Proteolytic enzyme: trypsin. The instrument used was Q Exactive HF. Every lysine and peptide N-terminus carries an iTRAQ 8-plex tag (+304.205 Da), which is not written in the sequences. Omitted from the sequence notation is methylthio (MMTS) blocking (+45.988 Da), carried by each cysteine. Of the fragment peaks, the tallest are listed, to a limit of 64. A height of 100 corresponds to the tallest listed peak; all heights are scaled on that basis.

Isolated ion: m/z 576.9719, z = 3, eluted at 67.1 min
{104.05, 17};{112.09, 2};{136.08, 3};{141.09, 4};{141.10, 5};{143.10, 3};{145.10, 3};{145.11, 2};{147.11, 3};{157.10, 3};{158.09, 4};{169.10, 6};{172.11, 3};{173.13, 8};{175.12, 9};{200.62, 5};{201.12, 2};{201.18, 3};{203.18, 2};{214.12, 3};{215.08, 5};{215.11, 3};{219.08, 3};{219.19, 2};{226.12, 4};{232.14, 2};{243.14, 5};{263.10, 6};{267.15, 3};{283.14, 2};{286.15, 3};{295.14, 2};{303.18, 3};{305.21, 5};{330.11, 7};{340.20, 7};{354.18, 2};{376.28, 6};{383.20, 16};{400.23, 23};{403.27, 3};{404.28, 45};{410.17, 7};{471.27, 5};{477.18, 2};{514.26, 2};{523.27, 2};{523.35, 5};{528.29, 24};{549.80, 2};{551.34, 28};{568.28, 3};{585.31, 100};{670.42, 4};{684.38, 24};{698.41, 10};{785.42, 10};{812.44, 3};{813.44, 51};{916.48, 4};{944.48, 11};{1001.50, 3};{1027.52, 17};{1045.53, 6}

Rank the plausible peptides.
1. VFFDMTVGGAPAGR	firm, 99%

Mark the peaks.
104.05: imm. M
112.09: imm. R-NH3
141.10: internal AP-CO
157.10: internal VG
158.09: y1-NH3
169.10: internal AP
173.13: internal TV-CO
175.12: y1
200.62: y4^2
201.12: internal TV
214.12: internal VGG
215.11: y2-NH3
226.12: internal GAP
232.14: y2
263.10: internal FD
267.15: internal FF-CO
283.14: internal GGAP
286.15: y3-NH3
295.14: internal FF
303.18: y3
376.28: a1
383.20: y4-NH3
400.23: y4
404.28: b1
410.17: internal FFD
471.27: y5
523.35: a2
528.29: y6
551.34: b2
568.28: y7-NH3
585.31: y7
670.42: a3
684.38: y8
698.41: b3
785.42: y9
813.44: b4
944.48: b5
1027.52: b6-H2O
1045.53: b6